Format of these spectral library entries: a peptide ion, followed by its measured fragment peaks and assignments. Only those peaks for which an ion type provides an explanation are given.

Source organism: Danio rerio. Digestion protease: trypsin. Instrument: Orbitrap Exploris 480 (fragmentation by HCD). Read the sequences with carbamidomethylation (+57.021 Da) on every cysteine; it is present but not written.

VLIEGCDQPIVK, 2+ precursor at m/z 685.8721
[
129.10 -- 22 y1-H2O
147.11 -- 15 y1
185.17 -- 100 a2
199.18 -- 11 int LI-CO
213.16 -- 84 b2
215.14 -- 18 int IE-CO
227.18 -- 7 int LI
229.16 -- 52 y2-NH3
243.13 -- 16 int IE
246.18 -- 11 y2
300.15 -- 17 int IEG
326.24 -- 12 b3
456.32 -- 42 y4
461.14 -- 6 int GCDQ
567.35 -- 10 y5-NH3
584.37 -- 11 y5
699.40 -- 9 y6
859.44 -- 9 y7
916.46 -- 57 y8
1027.48 -- 10 y9-H2O
1045.50 -- 58 y9
1141.54 -- 8 y10-NH3
]
Match probability: 99%

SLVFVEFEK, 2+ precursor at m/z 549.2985
[
120.08 -- 49 Imm-F
129.10 -- 13 y1-H2O
147.11 -- 8 y1
173.13 -- 100 a2
201.12 -- 64 b2
219.15 -- 28 int VF-CO
247.15 -- 38 int VF
300.19 -- 11 b3
423.22 -- 16 y3
552.27 -- 15 y4
651.34 -- 23 y5
798.40 -- 48 y6
897.47 -- 24 y7
]
Match probability: 99%

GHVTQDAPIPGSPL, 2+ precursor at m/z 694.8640
[
110.07 -- 8 Imm-H
155.08 -- 8 int PG
185.09 -- 6 int SP
195.09 -- 9 b2
201.12 -- 12 int VT
229.16 -- 100 y2
242.11 -- 18 int PGS
294.16 -- 8 b3
298.18 -- 9 y3-H2O
316.19 -- 14 y3
403.69 -- 4 b8^2
452.25 -- 8 y5-H2O
470.26 -- 53 y5
638.29 -- 11 b6
681.33 -- 7 a7
691.33 -- 7 b7-H2O
692.31 -- 5 b7-NH3
709.33 -- 26 b7
806.38 -- 9 b8
891.47 -- 9 a9
902.45 -- 7 b9-NH3
919.47 -- 34 b9
1160.56 -- 6 b12
]
Match probability: 99%

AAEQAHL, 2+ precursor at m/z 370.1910
[
110.07 -- 46 Imm-H
115.09 -- 100 a2
132.10 -- 4 y1
143.08 -- 48 b2
173.09 -- 15 int AE-CO
181.11 -- 4 int AH-CO
201.09 -- 9 int AE
209.10 -- 13 int AH
251.15 -- 7 y2-H2O
269.16 -- 59 y2
272.12 -- 3 b3
311.14 -- 3 int AEQ-H2O
329.14 -- 7 int AEQ
337.16 -- 7 int QAH
340.20 -- 25 y3
400.18 -- 3 b4
450.25 -- 9 y4-H2O
451.23 -- 19 y4-NH3
466.20 -- 14 int EQAH
468.26 -- 19 y4
579.29 -- 35 y5-H2O
597.30 -- 44 y5
650.33 -- 3 y6-H2O
668.34 -- 34 y6
]
Match probability: 99%